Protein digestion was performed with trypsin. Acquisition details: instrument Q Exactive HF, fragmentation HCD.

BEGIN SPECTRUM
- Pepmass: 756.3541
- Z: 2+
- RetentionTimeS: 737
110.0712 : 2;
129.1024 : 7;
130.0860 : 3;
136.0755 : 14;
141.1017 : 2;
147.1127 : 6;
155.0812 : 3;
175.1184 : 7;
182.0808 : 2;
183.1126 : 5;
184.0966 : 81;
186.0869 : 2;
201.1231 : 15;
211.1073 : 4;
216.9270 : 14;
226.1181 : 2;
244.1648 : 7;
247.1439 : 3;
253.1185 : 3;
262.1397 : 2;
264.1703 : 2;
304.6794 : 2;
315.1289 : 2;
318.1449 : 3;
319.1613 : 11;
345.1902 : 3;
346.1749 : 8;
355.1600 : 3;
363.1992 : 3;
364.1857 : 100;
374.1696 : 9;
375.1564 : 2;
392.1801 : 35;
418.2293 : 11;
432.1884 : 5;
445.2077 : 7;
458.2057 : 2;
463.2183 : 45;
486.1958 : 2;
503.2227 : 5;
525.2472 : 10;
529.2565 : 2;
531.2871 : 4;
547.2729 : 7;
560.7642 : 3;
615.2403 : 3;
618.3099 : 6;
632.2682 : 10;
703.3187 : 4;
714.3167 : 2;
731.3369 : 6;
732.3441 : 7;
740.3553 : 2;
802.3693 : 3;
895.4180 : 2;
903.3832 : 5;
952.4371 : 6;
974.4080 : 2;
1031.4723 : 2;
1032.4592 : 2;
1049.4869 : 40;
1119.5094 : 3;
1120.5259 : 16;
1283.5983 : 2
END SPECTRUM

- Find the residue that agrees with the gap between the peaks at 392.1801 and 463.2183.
  The step is 71.0382; alanine (A) has residue mass 71.0371 and matches it.

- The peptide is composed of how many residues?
  The peptide has 13 residues.

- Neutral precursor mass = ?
  Using (m/z − 1.00728) × 2, the mass is 1510.694 Da.

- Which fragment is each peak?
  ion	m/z
y1	147.1127
y2	262.1397
y3	319.1613
y4	418.2293
y5	547.2729
y6	618.3099
y7	732.3441
y8	895.4180
y9	952.4371
y10	1049.4869
y10++	525.2472
y11	1120.5259
y11++	560.7642
y12	1283.5983
b2	392.1801
b3	463.2183
y1-H2O	129.1024
y1-NH3	130.0860
y5-H2O	529.2565
y10-H2O	1031.4723
y10-NH3	1032.4592
b2-H2O	374.1696
b2-NH3	375.1564
b3-H2O	445.2077
a1	201.1231
a2	364.1857
internal PG	155.0812
internal NA	186.0869
internal APG	226.1181
internal NAE	315.1289
internal PGY	318.1449
internal PGYN	432.1884
internal PGYNA	503.2227
internal PGYNAE	632.2682
imm(Y)	136.0755

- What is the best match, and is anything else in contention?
  K(succ)YAPGYNAEVGDK, probability 0.99

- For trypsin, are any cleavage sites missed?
  It has none.

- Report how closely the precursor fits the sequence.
  A theoretical m/z of 756.3543 puts the error at -0.2 ppm.